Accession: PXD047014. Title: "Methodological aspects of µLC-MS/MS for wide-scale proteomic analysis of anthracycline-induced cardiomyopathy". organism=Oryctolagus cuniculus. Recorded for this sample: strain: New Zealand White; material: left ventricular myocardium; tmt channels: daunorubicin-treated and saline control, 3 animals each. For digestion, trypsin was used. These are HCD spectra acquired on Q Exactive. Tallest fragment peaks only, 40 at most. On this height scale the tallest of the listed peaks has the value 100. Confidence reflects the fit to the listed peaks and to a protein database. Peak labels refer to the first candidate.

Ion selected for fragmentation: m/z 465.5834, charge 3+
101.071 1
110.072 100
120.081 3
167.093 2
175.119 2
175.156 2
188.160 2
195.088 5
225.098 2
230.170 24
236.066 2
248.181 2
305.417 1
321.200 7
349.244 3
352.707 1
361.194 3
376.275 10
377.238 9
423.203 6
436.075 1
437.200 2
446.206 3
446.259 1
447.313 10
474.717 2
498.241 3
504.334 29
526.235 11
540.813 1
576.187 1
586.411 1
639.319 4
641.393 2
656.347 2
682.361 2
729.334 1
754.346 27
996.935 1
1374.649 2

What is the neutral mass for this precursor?
The calculation (m/z − 1.00728) × 3 returns 1393.728 Da.

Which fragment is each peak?
376.28: y_1 | 447.31: y_2 | 504.33: y_3 | 641.39: y_4 | 321.20: y_4++ | 377.24: b_1 | 526.24: b_2 | 639.32: b_3 | 754.35: b_4 | 446.21: b_5++ | 474.72: b_6++ | 437.20: b_5-H2O++ | 349.24: a_1 | 498.24: a_2 | 167.09: HG-CO internal | 195.09: HG internal | 110.07: imm. H | 120.08: imm. F | 230.17: intact tag

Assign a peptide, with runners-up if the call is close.
(tmt)-FC(mmts)LDHGAK(tmt)
Probability correct: 99%

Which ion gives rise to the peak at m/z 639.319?
m/z 639.319: b_3, the first 3 residues (FCL), charge 1+.